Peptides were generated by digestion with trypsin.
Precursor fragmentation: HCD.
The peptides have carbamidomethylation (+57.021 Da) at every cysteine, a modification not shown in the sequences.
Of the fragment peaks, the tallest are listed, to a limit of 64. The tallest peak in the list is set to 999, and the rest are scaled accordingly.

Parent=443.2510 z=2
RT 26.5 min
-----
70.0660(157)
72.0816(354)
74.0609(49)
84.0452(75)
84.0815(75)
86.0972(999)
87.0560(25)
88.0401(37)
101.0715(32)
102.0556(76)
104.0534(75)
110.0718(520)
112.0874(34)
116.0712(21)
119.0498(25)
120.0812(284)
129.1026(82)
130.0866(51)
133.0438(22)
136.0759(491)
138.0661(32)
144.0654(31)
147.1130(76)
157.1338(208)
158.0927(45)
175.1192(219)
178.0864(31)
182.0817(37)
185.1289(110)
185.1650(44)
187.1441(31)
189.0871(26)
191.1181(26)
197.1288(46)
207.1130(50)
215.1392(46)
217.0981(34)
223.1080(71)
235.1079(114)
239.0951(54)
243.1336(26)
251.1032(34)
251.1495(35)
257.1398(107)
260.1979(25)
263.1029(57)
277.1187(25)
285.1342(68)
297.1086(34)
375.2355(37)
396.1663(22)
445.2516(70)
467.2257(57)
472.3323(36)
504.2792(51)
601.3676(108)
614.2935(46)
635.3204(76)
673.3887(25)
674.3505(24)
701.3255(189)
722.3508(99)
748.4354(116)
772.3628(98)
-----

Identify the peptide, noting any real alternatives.
HFEILAR
Estimated probability: 95%

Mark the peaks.
86.0972 (Imm-L/I), 110.0718 (Imm-H), 120.0812 (Imm-F), 175.1192 (y1), 157.1338 (int(LA-CO)), 748.4354 (y6), 185.1289 (int(LA)), 601.3676 (y5), 257.1398 (a2), 102.0556 (Imm-E), 84.0452 (Imm-E-H2O), 285.1342 (b2), 215.1392 (int(EI-CO)), 158.0927 (y1-NH3), 112.0874 (Imm-R-NH3), 243.1336 (int(EI)), 277.1187 (int(FE)), 396.1663 (b3-H2O)

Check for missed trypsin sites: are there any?
No site was missed.

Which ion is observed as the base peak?
Ion Imm-L/I is the peak at m/z 86.0972: the immonium ion of leucine or isoleucine.